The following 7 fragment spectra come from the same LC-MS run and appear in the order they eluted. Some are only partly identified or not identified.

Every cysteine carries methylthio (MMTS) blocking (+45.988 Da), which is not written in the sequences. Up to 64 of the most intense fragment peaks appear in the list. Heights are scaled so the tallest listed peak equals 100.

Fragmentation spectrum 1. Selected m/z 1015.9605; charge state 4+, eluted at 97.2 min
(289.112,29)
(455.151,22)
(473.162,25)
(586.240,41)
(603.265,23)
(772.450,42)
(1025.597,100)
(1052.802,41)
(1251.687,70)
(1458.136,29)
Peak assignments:
| m/z | ion |
|---|---|
| 772.450 | y7+ |
| 1025.597 | y10+ |
| 1251.687 | y12+ |
| 289.112 | b3+ |
| 603.265 | b6+ |
| 473.162 | b5-NH3+ |
| 586.240 | b6-NH3+ |
Top candidate: SNSSNLNSVIETEEDDEHHESSGGDHPEPGVPVNTTIK with an M+3 precursor - possible, 55% / something unlisted - possible, 45%

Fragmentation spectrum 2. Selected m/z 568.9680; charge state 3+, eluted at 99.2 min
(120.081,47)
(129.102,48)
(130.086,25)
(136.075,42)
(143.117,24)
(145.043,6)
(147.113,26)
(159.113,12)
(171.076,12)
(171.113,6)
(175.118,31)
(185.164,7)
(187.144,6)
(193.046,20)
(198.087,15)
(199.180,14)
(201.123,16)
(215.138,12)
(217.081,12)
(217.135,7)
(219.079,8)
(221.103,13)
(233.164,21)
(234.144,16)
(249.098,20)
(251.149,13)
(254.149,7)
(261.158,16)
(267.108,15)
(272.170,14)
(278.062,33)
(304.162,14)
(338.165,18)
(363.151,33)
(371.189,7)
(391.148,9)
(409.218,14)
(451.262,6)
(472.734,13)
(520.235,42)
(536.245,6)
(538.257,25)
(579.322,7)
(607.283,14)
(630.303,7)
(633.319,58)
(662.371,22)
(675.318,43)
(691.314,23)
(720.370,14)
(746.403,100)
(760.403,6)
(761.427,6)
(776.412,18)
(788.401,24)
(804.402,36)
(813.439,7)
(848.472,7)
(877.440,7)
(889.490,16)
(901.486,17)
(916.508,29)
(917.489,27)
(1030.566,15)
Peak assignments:
| m/z | ion |
|---|---|
| 175.118 | y1+ |
| 409.218 | y3+ |
| 538.257 | y4+ |
| 675.318 | y5+ |
| 338.165 | y5++ |
| 788.401 | y6+ |
| 901.486 | y7+ |
| 691.314 | b6+ |
| 804.402 | b7+ |
| 917.489 | b8+ |
| 1030.566 | b9+ |
| 889.490 | a8+ |
| 520.235 | NEYI internal |
| 120.081 | Imm-F |
| 136.075 | Imm-Y |
Top candidate: AGRNEYILLHEFSR - probable, 90%
Intensity explained: 33%
Backbone bonds with an ion: 7 of 13

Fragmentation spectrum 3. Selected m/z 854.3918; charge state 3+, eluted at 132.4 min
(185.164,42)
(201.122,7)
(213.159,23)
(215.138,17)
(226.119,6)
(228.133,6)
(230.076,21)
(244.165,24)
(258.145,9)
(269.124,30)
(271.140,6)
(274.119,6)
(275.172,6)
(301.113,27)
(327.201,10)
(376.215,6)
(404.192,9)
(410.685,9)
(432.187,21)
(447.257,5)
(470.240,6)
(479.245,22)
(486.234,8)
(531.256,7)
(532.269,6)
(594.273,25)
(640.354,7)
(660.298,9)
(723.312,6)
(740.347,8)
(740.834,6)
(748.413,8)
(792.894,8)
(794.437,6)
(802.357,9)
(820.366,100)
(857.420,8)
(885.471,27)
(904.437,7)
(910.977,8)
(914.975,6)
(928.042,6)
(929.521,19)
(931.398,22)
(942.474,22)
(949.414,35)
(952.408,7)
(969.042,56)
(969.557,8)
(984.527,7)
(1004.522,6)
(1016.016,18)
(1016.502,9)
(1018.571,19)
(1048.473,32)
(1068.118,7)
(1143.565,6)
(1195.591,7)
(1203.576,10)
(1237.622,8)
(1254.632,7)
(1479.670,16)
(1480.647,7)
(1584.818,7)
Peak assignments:
| m/z | ion |
|---|---|
| 479.245 | y5+ |
| 594.273 | y6+ |
| 723.312 | y7+ |
| 820.366 | y8+ |
| 410.685 | y8++ |
| 949.414 | y9+ |
| 1048.473 | y10+ |
| 1479.670 | y14+ |
| 740.347 | y14++ |
| 802.357 | y8-H2O+ |
| 931.398 | y9-H2O+ |
| 952.408 | b9-NH3+ |
| 269.124 | PGN internal |
| 432.187 | PGNY internal |
| 531.256 | PGNYV internal |
| 660.298 | PGNYVE internal |
Top candidate: STVSNEFGFIPGNYVEPEN(deam)GSTSK - probable, 90%
Intensity explained: 39%
Backbone bonds with an ion: 7 of 23
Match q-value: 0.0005

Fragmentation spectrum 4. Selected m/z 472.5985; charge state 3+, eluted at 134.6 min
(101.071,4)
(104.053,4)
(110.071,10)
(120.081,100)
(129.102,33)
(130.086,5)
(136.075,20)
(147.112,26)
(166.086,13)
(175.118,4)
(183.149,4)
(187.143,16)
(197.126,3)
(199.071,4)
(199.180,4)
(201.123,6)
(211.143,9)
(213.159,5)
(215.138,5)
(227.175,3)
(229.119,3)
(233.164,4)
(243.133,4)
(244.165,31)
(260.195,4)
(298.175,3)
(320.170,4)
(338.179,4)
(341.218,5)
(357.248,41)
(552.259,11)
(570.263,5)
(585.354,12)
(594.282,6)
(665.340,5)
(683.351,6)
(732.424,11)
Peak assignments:
| m/z | ion |
|---|---|
| 147.112 | y1+ |
| 260.195 | y2+ |
| 357.248 | y3+ |
| 585.354 | y5+ |
| 732.424 | y6+ |
| 201.123 | b2+ |
| 338.179 | b3+ |
| 570.263 | b5+ |
| 683.351 | b6+ |
| 129.102 | y1-H2O+ |
| 130.086 | y1-NH3+ |
| 320.170 | b3-H2O+ |
| 552.259 | b5-H2O+ |
| 665.340 | b6-H2O+ |
| 183.149 | PL-CO internal |
| 187.143 | TL-CO internal |
| 197.126 | TL-H2O internal |
| 211.143 | PL internal |
| 215.138 | TL internal |
| 229.119 | ID internal |
| 104.053 | Imm-M |
| 110.071 | Imm-H |
| 120.081 | Imm-F |
Top candidate: LSHMTLFIDPLK with an M+1 precursor - confident, 99%
Intensity explained: 75%
Backbone bonds with an ion: 8 of 11
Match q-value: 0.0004

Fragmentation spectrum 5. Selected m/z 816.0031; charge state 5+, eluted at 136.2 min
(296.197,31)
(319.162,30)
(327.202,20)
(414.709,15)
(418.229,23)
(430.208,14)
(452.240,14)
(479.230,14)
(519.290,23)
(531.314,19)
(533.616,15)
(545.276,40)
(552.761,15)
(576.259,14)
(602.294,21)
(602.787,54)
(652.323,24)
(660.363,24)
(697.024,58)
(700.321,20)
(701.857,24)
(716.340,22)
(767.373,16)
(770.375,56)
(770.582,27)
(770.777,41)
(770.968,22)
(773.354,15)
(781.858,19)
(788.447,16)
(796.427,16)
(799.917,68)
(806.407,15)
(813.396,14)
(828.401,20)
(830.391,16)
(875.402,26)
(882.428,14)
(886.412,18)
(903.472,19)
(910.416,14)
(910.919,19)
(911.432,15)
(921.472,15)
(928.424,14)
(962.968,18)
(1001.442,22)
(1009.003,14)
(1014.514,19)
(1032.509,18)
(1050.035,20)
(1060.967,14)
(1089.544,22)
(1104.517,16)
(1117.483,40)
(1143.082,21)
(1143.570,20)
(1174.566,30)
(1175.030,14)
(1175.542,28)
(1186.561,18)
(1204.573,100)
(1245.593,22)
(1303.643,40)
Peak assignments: -
Top candidate: no confident match

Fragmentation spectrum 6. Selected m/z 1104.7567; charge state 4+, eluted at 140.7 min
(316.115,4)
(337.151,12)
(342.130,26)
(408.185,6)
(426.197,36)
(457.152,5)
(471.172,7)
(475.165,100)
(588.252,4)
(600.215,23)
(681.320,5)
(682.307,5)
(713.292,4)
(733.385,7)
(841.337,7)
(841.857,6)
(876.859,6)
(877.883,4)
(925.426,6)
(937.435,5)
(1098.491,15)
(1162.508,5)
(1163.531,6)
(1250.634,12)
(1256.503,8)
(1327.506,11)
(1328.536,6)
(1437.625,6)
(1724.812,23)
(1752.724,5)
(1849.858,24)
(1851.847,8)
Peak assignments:
| m/z | ion |
|---|---|
| 475.165 | y4+ |
| 588.252 | y5+ |
| 1724.812 | y16+ |
| 1162.508 | y21++ |
| 426.197 | b4+ |
| 681.320 | b7+ |
| 937.435 | b9+ |
| 1437.625 | b13+ |
| 1752.724 | b16+ |
| 457.152 | y4-H2O+ |
| 337.151 | b3-H2O+ |
| 408.185 | b4-H2O+ |
| 316.115 | DEA internal |
| 342.130 | PDE internal |
| 471.172 | PDEE internal |
| 600.215 | PDEEE internal |
Top candidate: EQPAPSAQQQENEDEALIIPDEEEPTATGAQPHLYIPDED with an M+1 precursor - probable, 90%
Intensity explained: 67%
Backbone bonds with an ion: 9 of 39
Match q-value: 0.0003

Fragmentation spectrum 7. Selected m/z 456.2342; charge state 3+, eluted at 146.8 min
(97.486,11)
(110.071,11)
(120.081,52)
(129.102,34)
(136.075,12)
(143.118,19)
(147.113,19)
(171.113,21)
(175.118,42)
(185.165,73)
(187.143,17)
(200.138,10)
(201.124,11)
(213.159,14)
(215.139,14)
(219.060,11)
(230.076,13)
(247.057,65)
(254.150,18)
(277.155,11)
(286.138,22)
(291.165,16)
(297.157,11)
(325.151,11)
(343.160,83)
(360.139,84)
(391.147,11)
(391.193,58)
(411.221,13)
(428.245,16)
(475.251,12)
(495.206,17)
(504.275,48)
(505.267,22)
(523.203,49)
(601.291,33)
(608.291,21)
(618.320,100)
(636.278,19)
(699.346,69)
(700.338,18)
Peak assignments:
| m/z | ion |
|---|---|
| 175.118 | y1+ |
| 391.193 | y3+ |
| 504.275 | y4+ |
| 618.320 | y5+ |
| 247.057 | b2+ |
| 360.139 | b3+ |
| 523.203 | b4+ |
| 601.291 | y5-NH3+ |
| 219.060 | a2+ |
| 495.206 | a4+ |
| 201.124 | LS internal |
| 277.155 | IY internal |
| 136.075 | Imm-Y |
Top candidate: PCIYLINLSER - confident, 99%
Intensity explained: 45%
Backbone bonds with an ion: 7 of 10
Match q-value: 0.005

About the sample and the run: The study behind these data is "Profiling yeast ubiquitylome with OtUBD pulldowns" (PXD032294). Species sampled: Saccharomyces cerevisiae. Sample conditions: material: whole cell lysate, affinity pulldown eluate; medium: YPD; time: mid-exponential phase. The peptides come from proteins digested with trypsin. Instrument: Q Exactive.